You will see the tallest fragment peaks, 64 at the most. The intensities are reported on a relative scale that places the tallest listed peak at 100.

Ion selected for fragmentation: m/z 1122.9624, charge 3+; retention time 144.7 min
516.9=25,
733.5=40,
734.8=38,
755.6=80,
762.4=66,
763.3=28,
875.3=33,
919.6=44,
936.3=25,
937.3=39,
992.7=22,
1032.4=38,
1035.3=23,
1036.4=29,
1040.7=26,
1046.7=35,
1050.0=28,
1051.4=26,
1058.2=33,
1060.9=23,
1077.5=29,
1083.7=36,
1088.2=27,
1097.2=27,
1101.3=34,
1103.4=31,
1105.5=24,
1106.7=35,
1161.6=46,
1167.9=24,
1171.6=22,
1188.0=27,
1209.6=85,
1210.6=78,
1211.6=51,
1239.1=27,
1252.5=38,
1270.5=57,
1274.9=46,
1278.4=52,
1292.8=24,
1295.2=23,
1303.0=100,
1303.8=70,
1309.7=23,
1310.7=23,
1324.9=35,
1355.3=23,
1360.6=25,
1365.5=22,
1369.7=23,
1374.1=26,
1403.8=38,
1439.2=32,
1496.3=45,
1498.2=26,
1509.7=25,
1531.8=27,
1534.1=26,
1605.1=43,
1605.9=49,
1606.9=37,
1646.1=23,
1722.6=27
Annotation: 733.5 [y2], 919.6 [y4], 516.9 [y5(2+)], 1161.6 [y6], 1403.8 [y8], 1646.1 [y10], 1058.2 [y14(2+)], 1239.1 [y17(2+)], 1303.0 [y19(2+)], 1360.6 [y20(2+)], 1534.1 [y23(2+)], 762.4 [b5], 1105.5 [b9], 1252.5 [b10], 1509.7 [b12], 755.6 [b12(2+)], 1103.4 [b18(2+)], 1167.9 [b19(2+)], 1496.3 [b23(2+)], 1077.5 [a9], 1274.9 [y18(2+) or y7], 763.3 [b5+i]
Best match: [+229.1629]-AMSQDGASQFQEVILQ[+0.9840]ELELSVK[+229.1629]K[+229.1629] (50%) / [+229.1629]-AMSQDGASQFQEVILQELELSVK[+229.1629]K[+229.1629] via the M+1 peak (20%) / [+229.1629]-AMSQDGASQFQ[+0.9840]EVILQELELSVK[+229.1629]K[+229.1629] (20%)
Organism: Mus musculus

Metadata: Species of origin: Mus musculus. Proteolysis was carried out with trypsin. Instrument = LTQ Orbitrap Velos; fragmentation = CID. Fragments were measured at unit resolution, so match them within 0.5 m/z.